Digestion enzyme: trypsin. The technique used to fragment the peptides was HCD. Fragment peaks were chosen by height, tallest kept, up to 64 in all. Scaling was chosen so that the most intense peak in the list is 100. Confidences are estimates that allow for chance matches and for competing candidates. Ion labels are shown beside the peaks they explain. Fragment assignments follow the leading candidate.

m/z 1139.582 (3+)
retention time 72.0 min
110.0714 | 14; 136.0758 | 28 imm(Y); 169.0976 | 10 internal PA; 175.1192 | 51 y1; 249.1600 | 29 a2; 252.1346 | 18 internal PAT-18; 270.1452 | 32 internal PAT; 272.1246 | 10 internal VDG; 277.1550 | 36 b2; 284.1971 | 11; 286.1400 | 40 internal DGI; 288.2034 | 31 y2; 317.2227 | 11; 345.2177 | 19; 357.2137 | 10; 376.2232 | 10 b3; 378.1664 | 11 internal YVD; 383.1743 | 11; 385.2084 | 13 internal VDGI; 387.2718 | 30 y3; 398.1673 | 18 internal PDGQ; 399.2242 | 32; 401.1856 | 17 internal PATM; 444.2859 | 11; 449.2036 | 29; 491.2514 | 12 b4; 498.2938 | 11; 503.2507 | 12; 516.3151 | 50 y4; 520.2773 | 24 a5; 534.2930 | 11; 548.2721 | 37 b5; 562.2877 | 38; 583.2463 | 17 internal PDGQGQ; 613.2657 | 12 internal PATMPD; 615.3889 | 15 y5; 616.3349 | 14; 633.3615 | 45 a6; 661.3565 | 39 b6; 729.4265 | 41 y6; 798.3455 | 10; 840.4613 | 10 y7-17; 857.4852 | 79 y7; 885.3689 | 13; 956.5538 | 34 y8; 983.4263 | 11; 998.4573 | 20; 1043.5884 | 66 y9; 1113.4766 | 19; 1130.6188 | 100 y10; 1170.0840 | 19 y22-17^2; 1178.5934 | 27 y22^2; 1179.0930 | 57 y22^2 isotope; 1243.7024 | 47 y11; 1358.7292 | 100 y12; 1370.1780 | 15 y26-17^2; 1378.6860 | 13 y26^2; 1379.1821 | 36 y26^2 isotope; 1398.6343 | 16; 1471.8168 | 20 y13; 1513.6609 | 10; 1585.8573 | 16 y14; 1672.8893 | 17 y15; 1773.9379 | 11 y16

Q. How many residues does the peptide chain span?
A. Residue count: 32.

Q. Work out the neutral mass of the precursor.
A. 3415.724 Da, which is the difference m/z − 1.00728 multiplied by 3.

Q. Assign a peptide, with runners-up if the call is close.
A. LYVDGIPATMPDGQGQTSNIDLSSVQNVEVLR
Reliability: fairly confident

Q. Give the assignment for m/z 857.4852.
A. Identity of m/z 857.4852: y7 - the last 7 residues (QNVEVLR), charge 1+.